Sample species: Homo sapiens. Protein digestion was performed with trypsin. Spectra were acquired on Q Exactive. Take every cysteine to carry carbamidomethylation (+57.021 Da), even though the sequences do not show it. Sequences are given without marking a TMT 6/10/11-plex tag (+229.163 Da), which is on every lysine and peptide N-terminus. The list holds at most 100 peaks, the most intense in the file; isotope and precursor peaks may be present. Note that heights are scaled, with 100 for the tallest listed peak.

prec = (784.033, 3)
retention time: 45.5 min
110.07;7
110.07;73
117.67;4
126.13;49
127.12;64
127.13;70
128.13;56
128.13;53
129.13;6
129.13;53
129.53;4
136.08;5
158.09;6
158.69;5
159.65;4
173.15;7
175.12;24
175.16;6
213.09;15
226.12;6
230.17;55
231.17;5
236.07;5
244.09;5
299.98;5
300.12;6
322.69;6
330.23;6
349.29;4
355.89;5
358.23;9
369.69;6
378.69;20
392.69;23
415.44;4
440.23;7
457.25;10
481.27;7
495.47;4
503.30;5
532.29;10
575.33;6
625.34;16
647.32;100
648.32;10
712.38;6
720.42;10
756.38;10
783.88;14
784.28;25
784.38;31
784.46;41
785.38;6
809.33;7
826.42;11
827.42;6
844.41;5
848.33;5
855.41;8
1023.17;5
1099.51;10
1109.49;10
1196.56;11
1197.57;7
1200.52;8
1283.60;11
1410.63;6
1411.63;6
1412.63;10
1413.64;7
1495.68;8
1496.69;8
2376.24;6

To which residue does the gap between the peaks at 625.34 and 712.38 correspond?
Measured gap 87.04 versus residue mass 87.03: a match to serine (S).

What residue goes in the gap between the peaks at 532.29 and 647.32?
The spacing comes out at 115.03. That corresponds to aspartate (D), residue mass 115.03.

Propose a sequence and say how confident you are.
1. TSGGDHAPDSPSGENSPAPQGR	99%

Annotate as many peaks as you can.
- 110.07: immonium H
- 126.13: reporter
- 127.12: reporter
- 127.13: reporter
- 128.13: reporter
- 128.13: reporter
- 129.13: reporter
- 129.13: reporter
- 158.09: y1-NH3
- 175.12: y1
- 213.09: internal PD
- 226.12: internal PQ
- 230.17: cleaved tag
- 231.17: cleaved tag 13C
- 244.09: internal EN
- 300.12: internal PDS
- 392.69: b6++
- 440.23: y4-NH3
- 457.25: y4
- 532.29: b4
- 625.34: y6
- 647.32: b5
- 648.32: b5 13C
- 712.38: y7
- 826.42: y8
- 827.42: a7
- 855.41: b7
- 1099.51: y11
- 1196.56: y12
- 1197.57: y12 13C
- 1283.60: y13
- 1495.68: y15
- 1496.69: y15 13C

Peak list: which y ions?
y1, y4, y6, y7, y8, y11, y12, y13 and y15.